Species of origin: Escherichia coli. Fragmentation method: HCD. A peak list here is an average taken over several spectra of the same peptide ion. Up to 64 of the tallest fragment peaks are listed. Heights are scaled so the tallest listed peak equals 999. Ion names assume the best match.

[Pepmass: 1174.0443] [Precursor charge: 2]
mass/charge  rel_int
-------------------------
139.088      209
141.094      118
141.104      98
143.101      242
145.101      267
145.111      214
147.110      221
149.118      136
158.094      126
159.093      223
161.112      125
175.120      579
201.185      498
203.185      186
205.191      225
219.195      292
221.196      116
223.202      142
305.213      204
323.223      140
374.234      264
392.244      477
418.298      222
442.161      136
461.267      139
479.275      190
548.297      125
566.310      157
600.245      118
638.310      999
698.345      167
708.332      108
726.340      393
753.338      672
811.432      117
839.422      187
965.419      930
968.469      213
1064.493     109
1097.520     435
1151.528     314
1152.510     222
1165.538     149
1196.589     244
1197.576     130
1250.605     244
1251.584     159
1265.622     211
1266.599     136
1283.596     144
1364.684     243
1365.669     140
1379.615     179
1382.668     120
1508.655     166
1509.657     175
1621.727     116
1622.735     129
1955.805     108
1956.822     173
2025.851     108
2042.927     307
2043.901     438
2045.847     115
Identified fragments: 158.094 y1-NH3 | 159.093 imm(W) | 175.120 y1 | 305.213 whole tag | 392.244 b1 | 442.161 internal-PDDN | 461.267 b2-H2O | 479.275 b2 | 548.297 b3-H2O | 566.310 b3 | 638.310 y4 | 698.345 a4 | 708.332 b4-H2O | 726.340 b4 | 753.338 y5 | 811.432 a5 | 839.422 b5 | 965.419 y7 | 968.469 b6 | 1064.493 y8 | 1097.520 b7 | 1151.528 y9 | 1165.538 parent-NH3++ | 1196.589 b8 | 1197.576 b8 isotope | 1250.605 y10 | 1265.622 b9-H2O | 1283.596 b9 | 1364.684 b10-H2O | 1365.669 b10-H2O isotope | 1379.615 y11 | 1382.668 b10 | 1508.655 y12 | 1509.657 y12 isotope | 1621.727 y13 | 1622.735 y13 isotope | 1955.805 y16 | 1956.822 y16 isotope
Putative peptide: (+304.21)-SSSC(+57.02)IEEVSVPDDNWYR 0.99
Molecular formula: C93[13C]7H151N26[15N]O36S
Monoisotopic mass: 2346.0741 Da
Explained intensity: 65%
Protein match: Cyclopropane-fatty-acyl-phospholipid synthase (cfa, P0A9H7)
Location: 2-18
Organism: Escherichia coli
Stretches of unproven order: P11-D12, N14-Y16